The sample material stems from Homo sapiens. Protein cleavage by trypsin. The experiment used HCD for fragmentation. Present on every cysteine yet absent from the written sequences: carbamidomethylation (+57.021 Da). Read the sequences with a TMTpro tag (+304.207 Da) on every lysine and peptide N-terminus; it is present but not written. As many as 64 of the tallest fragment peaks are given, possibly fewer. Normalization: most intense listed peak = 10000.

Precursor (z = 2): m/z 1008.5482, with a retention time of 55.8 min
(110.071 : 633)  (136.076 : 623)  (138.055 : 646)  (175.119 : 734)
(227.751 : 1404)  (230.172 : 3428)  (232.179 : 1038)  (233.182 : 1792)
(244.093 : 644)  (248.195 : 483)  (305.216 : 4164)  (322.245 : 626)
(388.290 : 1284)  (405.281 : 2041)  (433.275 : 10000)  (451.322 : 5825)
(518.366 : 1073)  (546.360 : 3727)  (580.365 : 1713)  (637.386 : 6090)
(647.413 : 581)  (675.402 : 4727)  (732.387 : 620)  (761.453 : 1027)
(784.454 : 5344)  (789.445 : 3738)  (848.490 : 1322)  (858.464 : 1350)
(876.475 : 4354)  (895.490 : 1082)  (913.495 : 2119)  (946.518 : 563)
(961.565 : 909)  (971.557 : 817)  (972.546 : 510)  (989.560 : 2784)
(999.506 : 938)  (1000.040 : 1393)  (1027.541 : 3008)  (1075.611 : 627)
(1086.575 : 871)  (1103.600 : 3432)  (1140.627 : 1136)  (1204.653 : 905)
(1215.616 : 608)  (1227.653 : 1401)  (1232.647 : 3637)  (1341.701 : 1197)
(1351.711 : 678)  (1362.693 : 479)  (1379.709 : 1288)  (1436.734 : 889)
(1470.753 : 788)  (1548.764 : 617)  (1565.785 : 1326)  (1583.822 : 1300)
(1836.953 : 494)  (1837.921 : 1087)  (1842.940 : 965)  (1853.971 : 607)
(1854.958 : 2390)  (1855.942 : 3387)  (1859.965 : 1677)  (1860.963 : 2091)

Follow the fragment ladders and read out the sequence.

The precursor m/z of 1008.5482 at charge 2+ translates to a neutral mass of 2015.082 Da.

Start at 19.018 (water plus a proton) and follow the y series from the C-terminus:
y1 451.322: +432.304 = K(+304.21)
y2 580.365: +129.043 = E
y3 637.386: +57.021 = G
y4 784.454: +147.068 = F
y5 913.495: +129.041 = E
y6 1027.541: +114.046 = N
y7 1140.627: +113.086 = L/I
y8 1227.653: +87.026 = S
y9 1341.701: +114.048 = N
y10 1470.753: +129.052 = E
y11 1583.822: +113.069 = L/I
Between the last y ion and the whole peptide (MH+): 432.27 = Q with the terminal +304.21

Here is the b series, read from the N-terminus and starting from a proton (1.007):
b1 433.275: +432.268 = Q with the terminal +304.21
b2 546.360: +113.085 = L/I
b3 675.402: +129.042 = E
b4 789.445: +114.043 = N
b5 876.475: +87.030 = S
b6 989.560: +113.085 = L/I
b7 1103.600: +114.040 = N
b8 1232.647: +129.047 = E
b9 1379.709: +147.062 = F
b10 1436.734: +57.025 = G
b11 1565.785: +129.051 = E
Between the last b ion and the whole peptide (MH+ - H2O): 432.29 = K(+304.21)

So the match is QLENSLNEFGEK, and its mass works out to 2015.082 Da. The steps do not tell L from I, so the letters chosen there are not shown by the ladders.

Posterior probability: 99%
What each peak is:
  244.093 int. EN
  305.216 intact tag
  405.281 a1
  433.275 b1
  451.322 y1
  518.366 a2
  546.360 b2
  580.365 y2
  637.386 y3
  647.413 a3
  675.402 b3
  761.453 a4
  784.454 y4
  789.445 b4
  858.464 b5-18
  876.475 b5
  895.490 y5-18
  913.495 y5
  961.565 a6
  971.557 b6-18
  972.546 b6-17
  989.560 b6
  1000.040 precursor-17^2+
  1027.541 y6
  1075.611 a7
  1086.575 b7-17
  1103.600 b7
  1140.627 y7
  1204.653 a8
  1215.616 b8-17
  1227.653 y8
  1232.647 b8
  1341.701 y9
  1362.693 b9-17
  1379.709 b9
  1436.734 b10
  1470.753 y10
  1548.764 b11-17
  1565.785 b11
  1583.822 y11